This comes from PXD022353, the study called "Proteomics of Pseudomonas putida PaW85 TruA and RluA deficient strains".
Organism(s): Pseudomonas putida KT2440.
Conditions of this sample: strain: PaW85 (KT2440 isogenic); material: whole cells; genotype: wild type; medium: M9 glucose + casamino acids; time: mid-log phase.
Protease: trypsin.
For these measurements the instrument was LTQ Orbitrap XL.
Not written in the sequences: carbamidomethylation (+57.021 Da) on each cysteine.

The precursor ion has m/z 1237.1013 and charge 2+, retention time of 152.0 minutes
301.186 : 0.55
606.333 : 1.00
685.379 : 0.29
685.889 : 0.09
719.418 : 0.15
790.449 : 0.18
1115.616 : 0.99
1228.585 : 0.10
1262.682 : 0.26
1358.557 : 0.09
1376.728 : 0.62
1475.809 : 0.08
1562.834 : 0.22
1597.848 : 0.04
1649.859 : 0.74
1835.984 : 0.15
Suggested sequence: YSDNGTSVSSVNFPEVALPAHPGK - probable
Modifications: none
Precursor mass error: -1.6 ppm
Backbone bonds with an ion: 10 of 23
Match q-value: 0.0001
Protein: D-3-phosphoglycerate dehydrogenase (serA, Q88CM5)
Location: 315-338
Organism: Pseudomonas putida
Observed mass: 2472.188 Da
Order taken from the database: Y1-V8, P14-V16, P19-H21, P22-K24
Ions assigned: 301.19 y3; 606.33 y6; 719.42 y7; 790.45 y8; 1115.62 y11; 1228.59 precursor-17^2+; 1262.68 y12; 1376.73 y13; 1475.81 y14; 1562.83 y15; 1649.86 y16